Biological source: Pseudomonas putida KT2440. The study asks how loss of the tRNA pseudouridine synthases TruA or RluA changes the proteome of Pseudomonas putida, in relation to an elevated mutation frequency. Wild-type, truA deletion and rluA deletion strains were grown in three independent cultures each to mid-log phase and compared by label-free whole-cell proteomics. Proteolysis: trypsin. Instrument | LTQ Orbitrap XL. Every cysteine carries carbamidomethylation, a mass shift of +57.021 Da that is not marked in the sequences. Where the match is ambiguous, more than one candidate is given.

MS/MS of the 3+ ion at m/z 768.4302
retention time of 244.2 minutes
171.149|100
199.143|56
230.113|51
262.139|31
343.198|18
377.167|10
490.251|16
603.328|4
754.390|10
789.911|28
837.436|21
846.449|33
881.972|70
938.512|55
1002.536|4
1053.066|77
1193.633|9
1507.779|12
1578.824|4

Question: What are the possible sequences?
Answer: VVTQLALAWQDKLSFILDDK
Certainty: 90%
Alternatives: -

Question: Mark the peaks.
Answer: {"171.15": "a2", "199.14": "b2", "230.11": "int(TQ)", "262.14": "y2", "343.20": "int(TQL)", "377.17": "y3", "490.25": "y4", "603.33": "y5", "754.39": "y12 2+", "789.91": "y13 2+", "837.44": "y7", "846.45": "y14 2+", "881.97": "y15 2+", "938.51": "y16 2+", "1002.54": "y17 2+", "1053.07": "y18 2+", "1193.63": "y10", "1507.78": "y12", "1578.82": "y13"}

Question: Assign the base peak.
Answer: The peak at m/z 171.149 comes from a2, that is, the first 2 residues (VV), charge 1+, minus CO.

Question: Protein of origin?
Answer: Recombination-associated protein RdgC (rdgC, Q88M72), residues 228 to 247.